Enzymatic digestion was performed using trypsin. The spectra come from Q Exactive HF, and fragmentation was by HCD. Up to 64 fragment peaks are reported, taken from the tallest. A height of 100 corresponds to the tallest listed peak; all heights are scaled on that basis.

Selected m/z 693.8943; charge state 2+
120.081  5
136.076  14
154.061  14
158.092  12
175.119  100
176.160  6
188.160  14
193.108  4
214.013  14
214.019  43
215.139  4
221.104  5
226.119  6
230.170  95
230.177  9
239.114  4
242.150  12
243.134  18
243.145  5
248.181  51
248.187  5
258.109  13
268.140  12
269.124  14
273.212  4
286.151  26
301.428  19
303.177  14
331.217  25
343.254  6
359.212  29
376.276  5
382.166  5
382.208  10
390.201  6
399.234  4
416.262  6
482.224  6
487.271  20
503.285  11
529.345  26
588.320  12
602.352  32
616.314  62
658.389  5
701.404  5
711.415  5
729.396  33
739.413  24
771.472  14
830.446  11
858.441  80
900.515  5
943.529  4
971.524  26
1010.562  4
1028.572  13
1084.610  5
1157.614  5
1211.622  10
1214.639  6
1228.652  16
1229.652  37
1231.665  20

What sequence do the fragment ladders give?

Precursor record: m/z 693.8943 | charge 2+ | neutral mass 1385.774 Da.

The y ions, taken from the C-terminus, build up from water plus a proton (19.018):
y1 175.119: +156.101 = R
y2 303.177: +128.058 = Q
y3 416.262: +113.085 = L/I
y4 529.345: +113.083 = L/I
y5 658.389: +129.044 = E
y6 771.472: +113.083 = L/I
y7 900.515: +129.043 = E
y8 1028.572: +128.057 = Q
Gap between the last y ion and the whole peptide (MH+): 358.21 = E with the terminal +229.16

b ions read from the N-terminal end; the starting point is a proton (1.007):
b1 359.212: +358.205 = E with the terminal +229.16
b2 487.271: +128.059 = Q
b3 616.314: +129.043 = E
b4 729.396: +113.082 = L/I
b5 858.441: +129.045 = E
b6 971.524: +113.083 = L/I
b7 1084.610: +113.086 = L/I
Last b -> MH+ - H2O (whole peptide): 284.16 = possibly Q + R (order not shown)

The matched peptide is [TMT6plex]-EQELELLQR, calculated mass 1385.772 Da. Telling L from I takes more than these masses.

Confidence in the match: 0.99
Peak assignments: y1 at 175.119; cleaved tag at 230.170; b5 at 858.441; b3 at 616.314; b4 at 729.396; b1 at 359.212; y4 at 529.345; b6 at 971.524; y2-NH3 at 286.151; a1 at 331.217; b2 at 487.271; EL internal at 243.134; y6 at 771.472; y2 at 303.177; QE internal at 258.109; y8 at 1028.572; LQ internal at 242.150; a3 at 588.320; y1-NH3 at 158.092; a5 at 830.446; y3 at 416.262; a4 at 701.404; y7 at 900.515; b7 at 1084.610; y5 at 658.389; a6 at 943.529; EL-CO internal at 215.139; y8-H2O at 1010.562; y3-NH3 at 399.234